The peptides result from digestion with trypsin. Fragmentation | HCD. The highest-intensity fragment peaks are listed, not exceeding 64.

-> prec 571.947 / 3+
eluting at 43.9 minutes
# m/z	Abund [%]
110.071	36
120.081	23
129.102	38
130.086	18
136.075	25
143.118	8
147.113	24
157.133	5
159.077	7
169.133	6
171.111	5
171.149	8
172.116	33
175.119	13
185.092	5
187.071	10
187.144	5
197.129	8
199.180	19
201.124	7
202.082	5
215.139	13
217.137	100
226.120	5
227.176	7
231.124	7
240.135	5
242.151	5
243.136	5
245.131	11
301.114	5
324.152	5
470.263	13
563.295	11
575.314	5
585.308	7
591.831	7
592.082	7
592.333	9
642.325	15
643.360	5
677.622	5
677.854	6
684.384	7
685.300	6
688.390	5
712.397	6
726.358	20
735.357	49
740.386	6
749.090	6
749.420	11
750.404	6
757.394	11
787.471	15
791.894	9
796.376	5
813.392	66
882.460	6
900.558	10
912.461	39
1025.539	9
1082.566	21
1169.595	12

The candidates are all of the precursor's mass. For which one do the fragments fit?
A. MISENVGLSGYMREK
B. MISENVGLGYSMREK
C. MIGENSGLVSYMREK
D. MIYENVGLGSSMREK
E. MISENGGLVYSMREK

C. Matches (b and y ions) = 6 for A, 6 for B, 13 for C, 5 for D and 9 for E.

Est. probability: 99%
Annotation: 147.11 y1, 563.30 y4, 726.36 y5, 813.39 y6, 912.46 y7, 1025.54 y8, 1082.57 y9, 1169.60 y10, 585.31 y10 2+, 642.33 y11 2+, 735.36 y13 2+, 791.89 y14 2+, 245.13 b2, 129.10 y1-H2O, 130.09 y1-NH3, 217.14 a2, 143.12 int(IG-CO), 159.08 int(GE-CO), 171.11 int(IG), 187.07 int(GE), 202.08 int(NS), 301.11 int(GEN), 136.08 imm Y